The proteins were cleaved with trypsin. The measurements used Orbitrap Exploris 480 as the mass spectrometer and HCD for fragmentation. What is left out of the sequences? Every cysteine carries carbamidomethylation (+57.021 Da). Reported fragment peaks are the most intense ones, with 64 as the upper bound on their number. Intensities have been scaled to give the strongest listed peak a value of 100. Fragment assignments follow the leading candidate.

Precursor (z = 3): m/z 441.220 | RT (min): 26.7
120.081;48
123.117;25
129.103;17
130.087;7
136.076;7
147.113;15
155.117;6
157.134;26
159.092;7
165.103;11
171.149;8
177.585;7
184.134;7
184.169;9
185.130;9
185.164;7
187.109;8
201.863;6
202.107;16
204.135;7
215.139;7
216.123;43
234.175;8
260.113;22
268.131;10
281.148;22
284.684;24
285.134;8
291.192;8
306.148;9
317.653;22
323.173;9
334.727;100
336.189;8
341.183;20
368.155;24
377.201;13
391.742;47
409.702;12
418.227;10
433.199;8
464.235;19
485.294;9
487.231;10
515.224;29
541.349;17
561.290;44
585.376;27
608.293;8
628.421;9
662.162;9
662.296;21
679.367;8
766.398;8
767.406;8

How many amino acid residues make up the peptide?
Residues: 11.

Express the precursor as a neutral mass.
Take the m/z, subtract 1.00728, multiply what remains by 3, and you get 1320.638 Da.

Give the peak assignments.
mz,ion
120.081,imm F
561.290,y5
515.224,b4
368.155,b3
281.148,y5²⁺
662.296,b5
464.235,y4
129.103,y1-H2O
147.113,y1
377.201,y3
487.231,a4
130.087,y1-NH3

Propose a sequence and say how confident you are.
TEHFFVPSTEK
Confidence: 0.99